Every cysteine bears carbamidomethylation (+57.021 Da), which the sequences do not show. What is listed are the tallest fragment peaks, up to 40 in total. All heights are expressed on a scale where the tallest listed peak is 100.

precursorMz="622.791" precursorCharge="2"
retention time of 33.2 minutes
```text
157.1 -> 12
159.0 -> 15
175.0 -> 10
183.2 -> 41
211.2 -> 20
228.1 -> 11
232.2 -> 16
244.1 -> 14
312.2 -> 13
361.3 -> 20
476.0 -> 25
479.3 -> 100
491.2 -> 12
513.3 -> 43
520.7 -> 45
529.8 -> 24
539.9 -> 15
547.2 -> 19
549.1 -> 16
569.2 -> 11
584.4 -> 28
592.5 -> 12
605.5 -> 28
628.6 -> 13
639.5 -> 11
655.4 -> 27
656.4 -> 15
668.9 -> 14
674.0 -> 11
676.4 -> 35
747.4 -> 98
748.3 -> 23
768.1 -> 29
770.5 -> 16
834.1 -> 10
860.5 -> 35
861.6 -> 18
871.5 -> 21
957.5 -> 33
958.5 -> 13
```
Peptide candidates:
1. ADTPLAEADEGR [very high, 99%]
Mods: none; Calculated mass: 1243.5681 Da; Bonds covered: 9 of 11; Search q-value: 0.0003; Species: Methylorubrum extorquens; Precursor neutral mass: 1243.567 Da; Order not fixed by the main ion series: A1-D2, A8-D9
Assignments:
y1	175.0
y2	232.2
y3	361.3
y5	547.2
y6	676.4
y7	747.4
y8	860.5
y9	957.5
y9(2+)	479.3
y10(2+)	529.8
b6	569.2
y1-18	157.1
y7 13C	748.3
y8 13C	861.6
y9 13C	958.5

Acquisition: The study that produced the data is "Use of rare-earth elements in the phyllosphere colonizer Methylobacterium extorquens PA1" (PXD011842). The biological source of the sample is Methylorubrum extorquens PA1. Protease for the digest: trypsin. The fragmentation method was HCD, and the measurements were made on Orbitrap Fusion. Expect fragment mass errors of up to 0.5 m/z.